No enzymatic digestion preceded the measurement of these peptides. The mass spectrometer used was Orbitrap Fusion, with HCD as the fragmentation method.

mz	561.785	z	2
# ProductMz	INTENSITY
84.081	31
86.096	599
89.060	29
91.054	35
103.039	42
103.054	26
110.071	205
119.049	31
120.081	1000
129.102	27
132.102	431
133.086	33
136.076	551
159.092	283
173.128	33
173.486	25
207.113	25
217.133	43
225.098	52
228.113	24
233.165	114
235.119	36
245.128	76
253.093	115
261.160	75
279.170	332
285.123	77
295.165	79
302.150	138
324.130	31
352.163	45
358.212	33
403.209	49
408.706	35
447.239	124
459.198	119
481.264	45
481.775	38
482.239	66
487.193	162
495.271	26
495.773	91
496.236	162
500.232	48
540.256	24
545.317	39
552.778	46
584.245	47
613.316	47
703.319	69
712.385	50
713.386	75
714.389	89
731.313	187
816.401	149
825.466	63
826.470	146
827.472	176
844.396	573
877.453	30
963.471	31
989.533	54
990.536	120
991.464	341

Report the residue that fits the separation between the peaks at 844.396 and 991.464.
The spacing comes out at 147.068. That corresponds to phenylalanine (F), residue mass 147.068.

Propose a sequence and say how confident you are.
YADHPFIFL
Chance of being right: 0.99

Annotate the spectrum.
86.096 is immonium L/I; 110.071 is immonium H; 120.081 is immonium F; 132.102 is y1; 136.076 is immonium Y; 207.113 is a2; 217.133 is int(PF-CO); 225.098 is int(DH-CO); 235.119 is int(HP); 245.128 is int(PF); 253.093 is int(DH); 261.160 is y2-H2O; 279.170 is y2; 324.130 is int(ADH); 358.212 is int(PFI); 459.198 is a4; 487.193 is b4; 495.271 is int(HPFI); 496.236 is b8++; 552.778 is precursor-H2O++; 584.245 is b5; 703.319 is a6; 731.313 is b6; 816.401 is a7; 844.396 is b7; 963.471 is a8; 991.464 is b8

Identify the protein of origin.
Serpin H1 (SERPINH1, P50454), residues 383 to 391.

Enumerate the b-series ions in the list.
b4, b5, b6, b7 and b8.

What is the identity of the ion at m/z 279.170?
m/z 279.170: y2, the last 2 residues (FL), charge 1+.